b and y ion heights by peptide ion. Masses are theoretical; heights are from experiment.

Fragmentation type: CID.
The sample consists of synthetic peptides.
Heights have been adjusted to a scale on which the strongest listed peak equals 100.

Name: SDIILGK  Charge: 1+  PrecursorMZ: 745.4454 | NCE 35
m/z 316.150 (60) b3
m/z 317.218 (55) y3
m/z 429.234 (89) b4
m/z 430.302 (26) y4
m/z 542.318 (42) b5
m/z 543.386 (100) y5
m/z 599.340 (18) b6
m/z 658.413 (2) y6

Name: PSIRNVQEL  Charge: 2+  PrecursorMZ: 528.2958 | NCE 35
m/z 185.092 (1) b2
m/z 227.642 (1) b4(2+)
m/z 261.145 (3) y2
m/z 334.198 (2) b6(2+)
m/z 389.203 (11) y3
m/z 398.227 (22) b7(2+)
m/z 454.277 (25) b4
m/z 462.749 (100) b8(2+)
m/z 568.320 (2) b5
m/z 667.389 (17) b6
m/z 758.416 (4) y6
m/z 795.447 (39) b7
m/z 871.500 (4) y7
m/z 924.490 (4) b8
m/z 958.532 (3) y8

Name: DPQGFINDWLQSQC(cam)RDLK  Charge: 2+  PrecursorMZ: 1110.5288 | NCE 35
m/z 545.235 (1) b5
m/z 658.320 (2) b6
m/z 772.362 (3) b7
m/z 887.389 (3) b8
m/z 906.446 (3) y7
m/z 923.420 (5) b15(2+)
m/z 940.460 (7) y15(2+)
m/z 980.934 (3) b16(2+)
m/z 1004.489 (3) y16(2+)
m/z 1034.505 (2) y8
m/z 1037.476 (2) b17(2+)
m/z 1053.015 (100) y17(2+)
m/z 1147.589 (1) y9
m/z 1333.668 (9) y10
m/z 1562.738 (1) y12

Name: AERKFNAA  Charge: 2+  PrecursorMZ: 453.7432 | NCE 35
m/z 161.092 (2) y2
m/z 201.087 (4) b2
m/z 316.679 (35) b5(2+)
m/z 373.701 (12) b6(2+)
m/z 409.219 (100) b7(2+)
m/z 418.225 (25) y7(2+)
m/z 422.203 (1) y4
m/z 632.352 (6) b5
m/z 746.394 (2) b6
m/z 817.432 (1) b7